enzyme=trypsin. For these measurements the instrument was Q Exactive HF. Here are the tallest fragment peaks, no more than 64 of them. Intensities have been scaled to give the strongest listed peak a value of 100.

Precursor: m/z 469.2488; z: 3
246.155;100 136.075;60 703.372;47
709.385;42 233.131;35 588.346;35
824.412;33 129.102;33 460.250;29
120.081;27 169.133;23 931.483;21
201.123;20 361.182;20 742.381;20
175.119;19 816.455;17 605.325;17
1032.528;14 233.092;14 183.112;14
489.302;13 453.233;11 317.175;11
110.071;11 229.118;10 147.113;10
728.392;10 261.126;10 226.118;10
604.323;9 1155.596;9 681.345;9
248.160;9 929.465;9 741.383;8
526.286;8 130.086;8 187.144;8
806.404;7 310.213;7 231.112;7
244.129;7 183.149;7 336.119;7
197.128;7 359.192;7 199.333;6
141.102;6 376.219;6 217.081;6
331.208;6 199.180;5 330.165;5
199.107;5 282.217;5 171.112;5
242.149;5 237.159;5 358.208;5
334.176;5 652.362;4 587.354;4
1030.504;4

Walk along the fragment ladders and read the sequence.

The 3+ precursor ion, m/z 469.2488, has neutral mass 1404.725 Da.

y ladder, starting at 19.018 for water plus a proton, read from the C-terminus:
y1 175.119: +156.101 = R
y2 246.155: +71.036 = A
y3 361.182: +115.027 = D
y4 460.250: +99.068 = V
y5 588.346: +128.096 = K
y7 816.455: +228.109 = maybe D + L/I, or E + V, or M + P; order not shown
y8 931.483: +115.028 = D
y9 1032.528: +101.045 = T
Interval from the last y ion to the full peptide (MH+): 373.20 = an unread stretch

b series, N-terminal residue first, counted from a proton (1.007):
b2 261.126: +260.119 = maybe L/I + M(+15.99), or P + Y; order not shown
b(n) 703.372: +442.246 = an unread stretch

b 261.126 plus y 1032.528 differs from the neutral mass plus two protons by 113.09 = L/I
b 703.372 plus y 816.455 differs from the neutral mass plus two protons by 113.09 = L/I
b 703.372 plus y 588.346 differs from the neutral mass plus two protons by 115.02 = D

Combined: [gap 260.119]LTDLDKVDAR. These steps give only the mass of each gap. L = Leu or Ile.

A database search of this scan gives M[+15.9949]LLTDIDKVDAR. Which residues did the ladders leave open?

M[+15.9949]L weighs 260.119, for the gap of 260.119.
Calculated mass 1404.728 Da; observed 1404.725 Da.

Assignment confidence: secure, 99%
Interpreted peaks:
mz,ion
175.119,y1
246.155,y2
361.182,y3
460.250,y4
588.346,y5
816.455,y7
931.483,y8
1032.528,y9
261.126,b2
703.372,b6
197.128,b2-CH4SO
310.213,b3-CH4SO
526.286,b5-CH4SO
929.465,b8-NH3
233.131,a2
330.165,LTD internal